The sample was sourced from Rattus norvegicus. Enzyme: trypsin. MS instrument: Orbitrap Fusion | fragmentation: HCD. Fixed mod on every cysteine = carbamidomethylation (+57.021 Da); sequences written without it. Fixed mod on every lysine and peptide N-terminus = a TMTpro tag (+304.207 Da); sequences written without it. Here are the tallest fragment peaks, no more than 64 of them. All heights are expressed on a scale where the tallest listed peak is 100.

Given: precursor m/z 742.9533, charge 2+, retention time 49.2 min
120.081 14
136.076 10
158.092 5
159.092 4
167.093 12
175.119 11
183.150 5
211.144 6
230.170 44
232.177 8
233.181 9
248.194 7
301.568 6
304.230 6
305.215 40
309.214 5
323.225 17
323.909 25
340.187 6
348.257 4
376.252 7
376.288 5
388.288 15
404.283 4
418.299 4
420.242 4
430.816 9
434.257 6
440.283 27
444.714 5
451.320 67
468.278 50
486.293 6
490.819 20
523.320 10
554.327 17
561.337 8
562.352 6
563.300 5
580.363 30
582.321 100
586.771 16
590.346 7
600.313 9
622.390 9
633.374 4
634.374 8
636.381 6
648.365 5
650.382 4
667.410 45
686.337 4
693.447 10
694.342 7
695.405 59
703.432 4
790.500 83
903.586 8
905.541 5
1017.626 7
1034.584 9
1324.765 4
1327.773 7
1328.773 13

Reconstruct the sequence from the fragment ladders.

Precursor (2+) at m/z 742.9533: neutral mass 1483.892 Da.

y series, C-terminal end first, starting from the mass of water plus a proton (19.018):
y1 451.320: +432.302 = K(+304.21)
y2 580.363: +129.043 = E
y3 693.447: +113.084 = L/I
y4 790.500: +97.053 = P
y5 903.586: +113.086 = L/I
y6 1017.626: +114.040 = N
From: last y ion; to: whole peptide (MH+); difference: 467.27 = Y with the terminal +304.21

b series, read from the N-terminus, starting from a proton (1.007):
b1 468.278: +467.271 = Y with the terminal +304.21
b2 582.321: +114.043 = N
b3 695.405: +113.084 = L/I
b5 905.541: +210.136 = possibly L/I + P
b6 1034.584: +129.043 = E
Gap between the last b ion and the whole peptide (MH+, less water): 432.30 = K(+304.21)

Matched to YNLPLEK, 1483.890 Da calc. The steps do not tell L from I, so the letters chosen there are not shown by the ladders.

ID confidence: 98%
Matched peaks: {"136.076": "immonium Y", "183.150": "internal-LP-CO", "211.144": "internal-LP", "305.215": "cleaved tag", "340.187": "internal-PLE", "440.283": "a1", "451.320": "y1", "468.278": "b1", "554.327": "a2", "562.352": "y2-H2O", "580.363": "y2", "582.321": "b2", "667.410": "a3", "693.447": "y3", "695.405": "b3", "790.500": "y4", "903.586": "y5", "905.541": "b5", "1017.626": "y6", "1034.584": "b6"}